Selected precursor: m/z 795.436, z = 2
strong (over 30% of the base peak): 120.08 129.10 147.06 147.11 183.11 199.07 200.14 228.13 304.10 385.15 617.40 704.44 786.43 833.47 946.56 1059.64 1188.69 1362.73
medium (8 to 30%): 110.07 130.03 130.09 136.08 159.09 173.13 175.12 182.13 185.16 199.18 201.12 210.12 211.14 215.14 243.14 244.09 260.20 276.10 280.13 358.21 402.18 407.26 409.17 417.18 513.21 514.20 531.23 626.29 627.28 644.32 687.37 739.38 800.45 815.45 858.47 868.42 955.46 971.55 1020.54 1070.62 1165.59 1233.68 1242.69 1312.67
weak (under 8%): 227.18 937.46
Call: QVC[Propionamide]EIIESPLFLK [near certain, 99%]
Calculated mass: 1588.8535 Da
Intensity explained: 70%
Protein match: COP9 signalosome complex subunit 6 (COPS6, Q7L5N1)
Residues: 141-153
Organism: Homo sapiens
Precursor neutral mass: 1588.857 Da
Order taken from the database: Q1-V2, P9-L10
Interpreted peaks: y8+ = 946.56, a2+ = 200.14, y5+ = 617.40, y11+ = 1362.73, y7+ = 833.47, immonium F = 120.08, y6+ = 704.44, y9+ = 1059.64, parent-H2O++ = 786.43, C[Propionamide]E internal = 304.10, y1-H2O+ = 129.10, y10+ = 1188.69, b3-NH3+ = 385.15, b2+ = 228.13, y1+ = 147.11, b4-NH3+ = 514.20, y3+ = 407.26, y2+ = 260.20, b2-H2O+ = 210.12, C[Propionamide]EI internal = 417.18, y1-NH3+ = 130.09, PLF internal = 358.21, b4-H2O+ = 513.21, b8-H2O+ = 955.46, b4+ = 531.23, EI-CO internal = 215.14, b10-H2O+ = 1165.59, II-CO internal = 199.18, b6-H2O+ = 739.38, b5-NH3+ = 627.28, b3+ = 402.18, EI internal = 243.14, b5-H2O+ = 626.29, b11-H2O+ = 1312.67, C[Propionamide]E-CO internal = 276.10, PL internal = 211.14, b7-H2O+ = 868.42, II internal = 227.18

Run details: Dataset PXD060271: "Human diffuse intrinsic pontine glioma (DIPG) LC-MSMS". Taxon: Homo sapiens. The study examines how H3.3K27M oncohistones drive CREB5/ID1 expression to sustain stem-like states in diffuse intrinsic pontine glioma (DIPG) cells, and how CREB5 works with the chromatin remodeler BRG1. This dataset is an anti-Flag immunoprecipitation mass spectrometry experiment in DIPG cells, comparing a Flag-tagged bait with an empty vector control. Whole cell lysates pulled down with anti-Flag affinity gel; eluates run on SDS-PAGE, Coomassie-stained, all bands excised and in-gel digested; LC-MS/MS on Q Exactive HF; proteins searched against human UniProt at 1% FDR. enzyme=trypsin. For these measurements the instrument was Q Exactive HF and fragmentation was done by HCD.